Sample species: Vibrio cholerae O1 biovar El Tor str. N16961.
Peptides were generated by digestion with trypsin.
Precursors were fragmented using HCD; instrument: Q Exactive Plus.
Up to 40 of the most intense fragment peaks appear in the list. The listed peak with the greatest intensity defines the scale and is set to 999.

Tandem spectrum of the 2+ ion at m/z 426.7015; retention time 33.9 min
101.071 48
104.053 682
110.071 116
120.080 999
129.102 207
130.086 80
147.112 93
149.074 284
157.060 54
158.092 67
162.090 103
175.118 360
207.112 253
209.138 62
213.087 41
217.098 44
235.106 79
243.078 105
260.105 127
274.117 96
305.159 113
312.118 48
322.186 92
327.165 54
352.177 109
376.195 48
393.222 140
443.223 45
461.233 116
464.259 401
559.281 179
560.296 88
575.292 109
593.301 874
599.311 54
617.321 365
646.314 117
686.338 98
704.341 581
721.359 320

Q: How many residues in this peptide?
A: 7 residues in total.

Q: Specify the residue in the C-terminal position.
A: Arginine (R)

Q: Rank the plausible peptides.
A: MQEAAFR
Probability: 0.90
Runners-up: -

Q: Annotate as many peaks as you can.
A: F immonium = 120.08, y5 = 593.30, M immonium = 104.05, y4 = 464.26, y1 = 175.12, y6 = 721.36, y3 = 393.22, b2 = 260.11, y2-NH3 = 305.16, y6-H2O++ = 352.18, y5-H2O = 575.29, b2-NH3 = 243.08, y2 = 322.19, y1-NH3 = 158.09, y3-NH3 = 376.20, Q immonium = 101.07

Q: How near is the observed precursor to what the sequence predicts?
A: Expected m/z 426.7053; deviation -8.8 ppm.